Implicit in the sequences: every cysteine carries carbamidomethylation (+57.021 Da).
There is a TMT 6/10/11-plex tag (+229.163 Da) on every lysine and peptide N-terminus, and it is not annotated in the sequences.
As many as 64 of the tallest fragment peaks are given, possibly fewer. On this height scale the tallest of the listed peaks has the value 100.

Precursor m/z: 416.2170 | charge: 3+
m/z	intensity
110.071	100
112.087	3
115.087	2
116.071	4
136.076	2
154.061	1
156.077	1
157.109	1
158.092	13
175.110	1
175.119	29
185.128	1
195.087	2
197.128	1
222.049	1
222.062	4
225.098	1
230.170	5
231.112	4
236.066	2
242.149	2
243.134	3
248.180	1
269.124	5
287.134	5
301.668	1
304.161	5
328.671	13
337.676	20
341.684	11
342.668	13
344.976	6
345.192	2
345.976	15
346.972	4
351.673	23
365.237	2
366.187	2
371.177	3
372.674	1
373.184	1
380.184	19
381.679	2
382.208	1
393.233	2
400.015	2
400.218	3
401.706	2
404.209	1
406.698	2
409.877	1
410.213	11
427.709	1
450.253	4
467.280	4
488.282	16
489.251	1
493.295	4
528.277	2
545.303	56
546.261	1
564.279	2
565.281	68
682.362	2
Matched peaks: 110.071 H immonium, 565.281 b(3), 545.303 y(5), 175.119 y(1), 351.673 b(4)++, 380.184 b(5)++, 488.282 y(4), 158.092 y(1)-NH3, 342.668 b(4)-H2O++, 410.213 p-H2O+++, 341.684 y(6)++, 230.170 cleaved tag, 304.161 y(2), 287.134 y(2)-NH3, 450.253 b(2), 371.177 b(5)-H2O++, 112.087 R-NH3 immonium, 243.134 int LE, 400.218 y(3)-NH3, 195.087 int HG, 682.362 y(6), 393.233 b(1), 242.149 int GAL, 406.698 b(6)-H2O++, 136.076 Y immonium, 365.237 a(1), 528.277 y(5)-NH3, 185.128 int AL, 427.709 y(8)++, 157.109 y(1)-H2O
Match: YGDHGALER [high, 99%]
Intensity explained: 78%; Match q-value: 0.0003; Protein match: Leucine-binding protein domain-containing protein (DQK91_05260, A0A6P1ZKE0); Species: Oceanidesulfovibrio marinus; Precursor neutral mass: 1245.629 Da; Order not shown by the fragments: A6-L7

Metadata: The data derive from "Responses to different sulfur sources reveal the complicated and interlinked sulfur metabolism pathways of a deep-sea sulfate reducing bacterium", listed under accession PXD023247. The sample was taken from Oceanidesulfovibrio marinus. The sample: run type: fraction series; strain: CS1; material: cells. The protease used was trypsin. For these measurements the instrument was Q Exactive Plus and fragmentation was done by HCD.